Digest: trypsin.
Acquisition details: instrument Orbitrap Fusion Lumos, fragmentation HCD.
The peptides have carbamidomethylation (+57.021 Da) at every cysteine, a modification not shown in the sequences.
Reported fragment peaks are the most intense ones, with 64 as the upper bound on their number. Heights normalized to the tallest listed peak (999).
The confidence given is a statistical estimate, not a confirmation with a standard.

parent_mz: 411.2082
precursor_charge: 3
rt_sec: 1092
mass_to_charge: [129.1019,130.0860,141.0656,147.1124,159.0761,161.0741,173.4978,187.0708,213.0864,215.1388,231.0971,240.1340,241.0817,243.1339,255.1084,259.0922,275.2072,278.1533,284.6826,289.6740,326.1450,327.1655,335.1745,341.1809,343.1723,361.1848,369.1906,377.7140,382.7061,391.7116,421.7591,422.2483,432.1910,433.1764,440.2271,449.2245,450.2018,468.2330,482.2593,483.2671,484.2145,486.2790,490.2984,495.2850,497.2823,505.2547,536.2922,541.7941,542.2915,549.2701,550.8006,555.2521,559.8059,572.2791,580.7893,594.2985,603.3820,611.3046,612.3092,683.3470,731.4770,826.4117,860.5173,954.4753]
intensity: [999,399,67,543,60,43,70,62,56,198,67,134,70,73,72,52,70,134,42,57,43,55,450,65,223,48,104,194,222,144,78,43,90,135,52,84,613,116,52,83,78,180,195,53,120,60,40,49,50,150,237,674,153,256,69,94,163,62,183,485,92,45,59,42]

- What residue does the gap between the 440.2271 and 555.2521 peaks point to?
  Delta = 115.0250; match: aspartate (D) (residue mass 115.0269).

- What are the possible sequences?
  ADRPDKVN(deam)GMK, probability 99%

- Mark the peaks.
  147.1124 = y1+; 278.1533 = y2+; 335.1745 = y3+; 450.2018 = y4+; 549.2701 = y5+; 580.7893 = y10++; 187.0708 = b2+; 343.1723 = b3+; 440.2271 = b4+; 555.2521 = b5+; 683.3470 = b6+; 391.7116 = b7++; 449.2245 = b8++; 129.1019 = y1-H2O+; 130.0860 = y1-NH3+; 432.1910 = y4-H2O+; 433.1764 = y4-NH3+; 572.2791 = y10-NH3++; 326.1450 = b3-NH3+; 382.7061 = b7-H2O++; 159.0761 = a2+; 213.0864 = PD internal; 341.1809 = PDK internal; 369.1906 = DRP internal; 484.2145 = DRPD internal; 497.2823 = RPDK internal

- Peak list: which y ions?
  y1, y2, y3, y4, y5 and y10.